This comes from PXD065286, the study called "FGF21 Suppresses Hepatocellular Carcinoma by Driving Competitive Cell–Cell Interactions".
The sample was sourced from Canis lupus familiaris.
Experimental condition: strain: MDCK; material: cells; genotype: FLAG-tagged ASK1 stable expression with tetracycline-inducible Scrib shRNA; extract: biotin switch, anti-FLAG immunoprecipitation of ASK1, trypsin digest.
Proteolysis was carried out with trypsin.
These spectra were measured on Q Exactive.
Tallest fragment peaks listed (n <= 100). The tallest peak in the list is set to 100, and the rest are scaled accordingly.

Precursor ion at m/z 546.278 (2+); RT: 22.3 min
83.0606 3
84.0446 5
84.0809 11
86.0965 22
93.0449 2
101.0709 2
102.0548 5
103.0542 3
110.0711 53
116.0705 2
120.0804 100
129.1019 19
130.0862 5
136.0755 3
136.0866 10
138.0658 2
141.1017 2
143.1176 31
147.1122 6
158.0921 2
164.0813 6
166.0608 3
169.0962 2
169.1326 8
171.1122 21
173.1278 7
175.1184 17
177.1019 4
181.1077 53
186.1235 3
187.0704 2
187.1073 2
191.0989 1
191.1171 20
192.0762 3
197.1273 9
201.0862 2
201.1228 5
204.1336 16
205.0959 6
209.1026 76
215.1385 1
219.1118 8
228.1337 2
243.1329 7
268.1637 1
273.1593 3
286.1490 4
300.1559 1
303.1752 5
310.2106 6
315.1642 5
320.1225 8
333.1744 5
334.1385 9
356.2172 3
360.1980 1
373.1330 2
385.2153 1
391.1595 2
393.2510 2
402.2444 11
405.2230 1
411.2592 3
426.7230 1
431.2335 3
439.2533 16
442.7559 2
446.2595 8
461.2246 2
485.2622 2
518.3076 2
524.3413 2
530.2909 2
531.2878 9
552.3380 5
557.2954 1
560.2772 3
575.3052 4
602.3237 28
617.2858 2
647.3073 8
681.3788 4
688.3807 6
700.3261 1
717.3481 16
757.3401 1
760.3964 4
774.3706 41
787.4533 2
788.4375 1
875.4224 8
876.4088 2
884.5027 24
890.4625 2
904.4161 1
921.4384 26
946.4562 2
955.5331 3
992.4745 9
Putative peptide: VAFGDAEVQR - 0.99
Modified residues: none
Calculated mass: 1090.5407 Da
Share of listed intensity explained: 39%
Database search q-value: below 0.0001
Stretches of unproven order: none
Ion assignments: {"imm E-H2O": 84.0446, "imm Q": 101.0709, "imm E": 102.0548, "imm F": 120.0804, "a2": 143.1176, "y1-NH3": 158.0921, "b2": 171.1122, "y1": 175.1184, "y2-NH3": 286.1490, "AEV internal": 300.1559, "y2": 303.1752, "FGD internal": 320.1225, "GDAE internal": 373.1330, "y3-NH3": 385.2153, "AFGD internal": 391.1595, "y3": 402.2444, "y8²⁺": 461.2246, "y4": 531.2878, "y5": 602.3237, "y6-NH3": 700.3261, "y6": 717.3481, "y7-NH3": 757.3401, "y7": 774.3706, "y8-NH3": 904.4161, "y8": 921.4384, "y9": 992.4745}
Likely interfering peptide: HAPVLELEGK/2 at m/z 546.81, with y1 147.1122, y2 204.1336, b2 209.1026, y3 333.1744, b4 405.2230, y4 446.2595, b5 518.3076, y5 575.3052, y6 688.3807, y7 787.4533, y8 884.5027